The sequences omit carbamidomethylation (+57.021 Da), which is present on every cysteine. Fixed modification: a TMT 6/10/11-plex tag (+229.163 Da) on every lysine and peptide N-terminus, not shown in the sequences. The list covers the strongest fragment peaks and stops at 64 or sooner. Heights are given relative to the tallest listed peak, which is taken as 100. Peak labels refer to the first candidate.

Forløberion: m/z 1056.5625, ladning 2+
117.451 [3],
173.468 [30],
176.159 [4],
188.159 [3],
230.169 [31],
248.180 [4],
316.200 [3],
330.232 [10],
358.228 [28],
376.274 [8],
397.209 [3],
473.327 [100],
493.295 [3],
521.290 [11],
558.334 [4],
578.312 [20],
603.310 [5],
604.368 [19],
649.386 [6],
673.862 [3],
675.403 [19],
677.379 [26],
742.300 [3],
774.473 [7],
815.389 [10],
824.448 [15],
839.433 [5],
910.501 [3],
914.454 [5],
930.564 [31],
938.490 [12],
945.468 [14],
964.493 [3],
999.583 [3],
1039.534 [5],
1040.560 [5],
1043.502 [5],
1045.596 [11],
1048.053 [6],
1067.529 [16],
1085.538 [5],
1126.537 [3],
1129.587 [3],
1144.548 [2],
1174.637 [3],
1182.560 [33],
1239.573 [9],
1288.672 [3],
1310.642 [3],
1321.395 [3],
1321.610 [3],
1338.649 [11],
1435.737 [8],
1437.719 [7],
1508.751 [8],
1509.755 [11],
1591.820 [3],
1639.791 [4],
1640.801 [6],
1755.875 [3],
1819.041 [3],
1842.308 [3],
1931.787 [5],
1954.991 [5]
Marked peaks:
- 376.27: y1
- 473.33: y2
- 604.37: y3
- 675.40: y4
- 774.47: y5
- 930.56: y7
- 1045.60: y8
- 1174.64: y9
- 1288.67: y10
- 1435.74: y11
- 1591.82: y13
- 358.23: b1
- 521.29: b2
- 578.31: b3
- 677.38: b4
- 824.45: b5
- 938.49: b6
- 1067.53: b7
- 1182.56: b8
- 1239.57: b9
- 1338.65: b10
- 1437.72: b11
- 1508.75: b12
- 1639.79: b13
- 1321.61: b10-NH3
- 330.23: a1
- 493.30: a2
- 649.39: a4
- 910.50: a6
- 1039.53: a7
- 1048.05: p-NH3(2+)
- 230.17: cleaved tag
- 1509.76: b12 13C
- 1640.80: b13 13C
Assignment: QYGVFNEN(+0.98)GVVAMPK - confident, 99%
Modifications: deamidation on N8
Formula: C90[13C]8H152N20[15N]2O27S
Monoisotopic mass: 2111.1127 Da
Source protein: Alcohol dehydrogenase-like protein (CTHT_0049370, G0SB93)
Position in protein: 124-138
Neutral mass: 2111.110 Da
Residues whose order the peaks leave open: none

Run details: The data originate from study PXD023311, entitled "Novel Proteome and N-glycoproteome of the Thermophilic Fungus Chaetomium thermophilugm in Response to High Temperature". The biological material was derived from Thermochaetoides thermophila. Conditions of this sample: strain: CGMCC 3.17990; material: mycelium; medium: CCM medium; time: 3 days growth; temperature: 30, 50 and 55 °C mixed in one TMT set; fraction: 3. Proteolytic enzyme: trypsin. Setup: Q Exactive Plus, HCD.